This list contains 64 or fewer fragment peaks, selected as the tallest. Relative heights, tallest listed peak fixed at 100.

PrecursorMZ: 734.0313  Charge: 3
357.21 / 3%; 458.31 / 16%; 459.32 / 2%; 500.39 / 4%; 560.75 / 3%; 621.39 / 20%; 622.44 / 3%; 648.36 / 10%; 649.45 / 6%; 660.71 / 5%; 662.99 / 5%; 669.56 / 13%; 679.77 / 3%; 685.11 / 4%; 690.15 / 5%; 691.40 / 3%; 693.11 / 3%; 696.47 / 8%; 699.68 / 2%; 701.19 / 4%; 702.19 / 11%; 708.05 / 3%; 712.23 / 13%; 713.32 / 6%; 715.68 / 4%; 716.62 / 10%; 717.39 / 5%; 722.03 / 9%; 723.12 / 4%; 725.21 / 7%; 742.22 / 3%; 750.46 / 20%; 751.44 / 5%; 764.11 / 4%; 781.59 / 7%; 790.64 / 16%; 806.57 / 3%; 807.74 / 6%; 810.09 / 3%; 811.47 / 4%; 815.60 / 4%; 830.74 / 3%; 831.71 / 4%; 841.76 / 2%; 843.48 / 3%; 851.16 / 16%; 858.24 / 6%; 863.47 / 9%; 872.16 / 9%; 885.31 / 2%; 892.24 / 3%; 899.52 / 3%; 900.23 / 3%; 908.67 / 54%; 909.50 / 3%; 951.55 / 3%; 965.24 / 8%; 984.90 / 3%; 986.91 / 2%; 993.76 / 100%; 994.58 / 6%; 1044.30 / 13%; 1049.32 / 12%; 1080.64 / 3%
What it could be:
1. LTGIDSSNYEKELEYPVSR (prob. 0.99)
Modified residues: none
Mass error: +1.1 ppm
Explained intensity: 58%
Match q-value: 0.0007
Species: Mesomycoplasma hyopneumoniae
Observed mass: 2199.072 Da
Matched peaks: {"993.76": "y17^2", "908.67": "y15^2", "621.39": "y5", "750.46": "y6", "851.16": "y14^2", "790.64": "b14^2", "458.31": "y4", "1044.30": "y18^2", "669.56": "b12^2", "863.47": "y7", "872.16": "b15^2", "751.44": "y6 iso1", "764.11": "y12^2", "500.39": "b5", "622.44": "y5 iso1", "1080.64": "b10", "951.55": "b9", "459.32": "y4 iso1"}

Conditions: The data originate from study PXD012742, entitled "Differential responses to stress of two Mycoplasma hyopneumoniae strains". The study covers Mesomycoplasma hyopneumoniae J and Mesomycoplasma hyopneumoniae 7448. Sample details: strain: 7448; treatment: control (no stress). The peptides result from digestion with trypsin. Precursors were fragmented using CID; instrument: LTQ Orbitrap Elite. Low-resolution MS/MS; allow 0.5 m/z on fragment masses.